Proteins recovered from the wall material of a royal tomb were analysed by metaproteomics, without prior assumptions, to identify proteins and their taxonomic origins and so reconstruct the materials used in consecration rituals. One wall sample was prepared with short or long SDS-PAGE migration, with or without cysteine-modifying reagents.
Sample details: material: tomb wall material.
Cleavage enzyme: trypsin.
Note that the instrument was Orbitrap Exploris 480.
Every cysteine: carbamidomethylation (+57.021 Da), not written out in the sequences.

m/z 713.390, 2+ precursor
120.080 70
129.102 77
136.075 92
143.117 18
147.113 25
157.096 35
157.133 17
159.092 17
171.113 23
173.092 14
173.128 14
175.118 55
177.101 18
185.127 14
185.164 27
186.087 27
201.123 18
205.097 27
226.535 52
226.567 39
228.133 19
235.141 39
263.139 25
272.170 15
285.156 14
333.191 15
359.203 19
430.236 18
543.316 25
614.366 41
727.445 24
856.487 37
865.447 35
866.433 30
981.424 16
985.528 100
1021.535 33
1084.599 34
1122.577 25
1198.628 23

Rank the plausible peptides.
GVANVEEIALASPR
Match confidence: near certain, 99%

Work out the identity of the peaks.
a2 at 129.10, int. VA-CO at 143.12, b2 at 157.10, int. IA-CO at 157.13, int. VA at 171.11, y1 at 175.12, int. IA at 185.13, int. AN at 186.09, b3 at 228.13, y2 at 272.17, int. VAN at 285.16, y3 at 359.20, y4 at 430.24, y5 at 543.32, y6 at 614.37, y7 at 727.45, y8 at 856.49, b9-H2O at 865.45, b9-NH3 at 866.43, y9 at 985.53, y10 at 1084.60, y11 at 1198.63

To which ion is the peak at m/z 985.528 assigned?
At m/z 985.528: y9, corresponding to the last 9 residues (EEIALASPR), charge 1+.

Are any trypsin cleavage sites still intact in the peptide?
No site was missed.